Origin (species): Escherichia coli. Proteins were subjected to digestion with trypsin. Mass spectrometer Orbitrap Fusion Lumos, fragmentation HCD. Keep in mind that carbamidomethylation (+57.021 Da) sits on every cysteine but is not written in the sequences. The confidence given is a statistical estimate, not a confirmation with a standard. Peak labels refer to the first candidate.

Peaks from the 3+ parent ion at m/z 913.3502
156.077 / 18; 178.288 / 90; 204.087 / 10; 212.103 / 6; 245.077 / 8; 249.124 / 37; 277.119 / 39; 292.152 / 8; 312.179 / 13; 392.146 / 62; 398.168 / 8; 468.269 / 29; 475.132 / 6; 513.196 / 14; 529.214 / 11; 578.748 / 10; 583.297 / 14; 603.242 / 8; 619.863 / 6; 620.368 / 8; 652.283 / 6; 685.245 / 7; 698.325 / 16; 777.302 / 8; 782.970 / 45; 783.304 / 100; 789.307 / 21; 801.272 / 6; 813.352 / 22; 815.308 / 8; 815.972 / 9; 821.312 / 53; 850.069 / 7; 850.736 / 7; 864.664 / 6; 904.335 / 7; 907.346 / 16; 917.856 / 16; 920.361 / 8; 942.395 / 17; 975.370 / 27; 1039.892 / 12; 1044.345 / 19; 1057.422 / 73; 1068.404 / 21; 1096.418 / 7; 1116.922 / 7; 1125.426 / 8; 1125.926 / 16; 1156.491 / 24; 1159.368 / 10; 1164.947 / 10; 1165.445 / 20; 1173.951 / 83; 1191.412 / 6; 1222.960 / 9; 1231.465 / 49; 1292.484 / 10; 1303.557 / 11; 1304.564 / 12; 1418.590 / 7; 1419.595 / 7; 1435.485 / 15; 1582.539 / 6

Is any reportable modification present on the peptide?
Negative.

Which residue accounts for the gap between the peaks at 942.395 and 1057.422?
The gap amounts to 115.027; the matching residue is aspartate (D) at residue mass 115.027.

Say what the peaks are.
156.077 → y1 +H
312.179 → y2 +R
468.269 → y4 +GV
583.297 → y5 +D
292.152 → y5^2
698.325 → y6 +D
813.352 → y7 +D
942.395 → y8 +E
1057.422 → y9 +D
529.214 → y9^2
1156.491 → y10 +V
578.748 → y10^2
1303.557 → y11 +F
652.283 → y11^2
1418.590 → y12 +D
917.856 → y16^2
975.370 → y17^2 +D
1039.892 → y18^2 +E
1068.404 → y19^2 +G
1125.426 → y20^2 +N
1173.951 → y21^2 +P
782.970 → y21^3
1231.465 → y22^2 +D
821.312 → y22^3
277.119 → b2 +FE
392.146 → b3 +D
603.242 → b5 +PN
789.307 → b7 +GE
904.335 → b8 +D
1191.412 → b11 +GDD
1435.485 → b13 +ED
1582.539 → b14 +F
1164.947 → y21-H2O^2
1165.445 → y21-NH3^2
1222.960 → y22-NH3^2
249.124 → a2
907.346 → p-H2O^3
212.103 → int(PN)
245.077 → int(ED)
398.168 → int(PNGE)
475.132 → int(DDED)
513.196 → int(PNGED)
783.304 → y21^3 iso1
1125.926 → y20^2 iso1
1304.564 → y11 iso1
1419.595 → y12 iso1

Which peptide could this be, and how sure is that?
FEDPNGEDGDDEDFVDEDDDGVRH
Estimated probability: 0.99